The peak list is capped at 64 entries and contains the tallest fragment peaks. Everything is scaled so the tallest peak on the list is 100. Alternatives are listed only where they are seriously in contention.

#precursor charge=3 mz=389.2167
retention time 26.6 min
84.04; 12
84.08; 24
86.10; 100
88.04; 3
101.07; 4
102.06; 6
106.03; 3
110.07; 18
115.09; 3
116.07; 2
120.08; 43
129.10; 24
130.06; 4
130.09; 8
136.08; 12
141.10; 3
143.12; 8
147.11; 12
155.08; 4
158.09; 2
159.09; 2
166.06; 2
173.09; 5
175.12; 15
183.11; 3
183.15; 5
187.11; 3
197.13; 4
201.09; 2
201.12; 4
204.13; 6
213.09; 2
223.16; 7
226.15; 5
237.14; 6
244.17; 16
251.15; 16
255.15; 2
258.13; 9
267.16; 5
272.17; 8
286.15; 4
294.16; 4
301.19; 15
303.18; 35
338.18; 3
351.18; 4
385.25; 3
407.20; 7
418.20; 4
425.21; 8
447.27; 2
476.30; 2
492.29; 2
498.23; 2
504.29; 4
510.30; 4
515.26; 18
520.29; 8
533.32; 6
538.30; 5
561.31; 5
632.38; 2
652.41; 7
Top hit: HLSSILPDQR 0.99
Molecular formula: C50H84N16O16 | Calculated monoisotopic mass: 1164.6251 Da | Precursor error: +2.7 ppm | Matched intensity: 51% | Protein match: DNA-directed RNA polymerases I, II, and III subunit RPABC3 (PTTT1_LOCUS41934, A0A8J9T3E5) | Location: 132-141
Ions assigned: y1 +R (175.12); y2 +Q (303.18); y3 +D (418.20); y4 +P (515.26); y4++ (258.13); b2 +HL (251.15); b3 +S (338.18); b4 +S (425.21); b5 +I (538.30); y1-NH3 (158.09); y2-NH3 (286.15); y4-NH3 (498.23); b4-H2O (407.20); b5-H2O (520.29); a2 (223.16); a5 (510.30); internal LS-H2O (183.11); internal LS (201.12); internal PD (213.09); Imm-Q-NH3 (84.04); Imm-L/I (86.10); Imm-D (88.04); Imm-Q (101.07); Imm-H (110.07)

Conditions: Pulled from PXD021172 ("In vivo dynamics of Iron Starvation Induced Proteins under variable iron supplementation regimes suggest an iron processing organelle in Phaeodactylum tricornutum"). Biological source: Phaeodactylum tricornutum. Sample conditions: material: cells. Enzymatic digestion was performed using trypsin. The experiment used Q Exactive Plus as its mass spectrometer.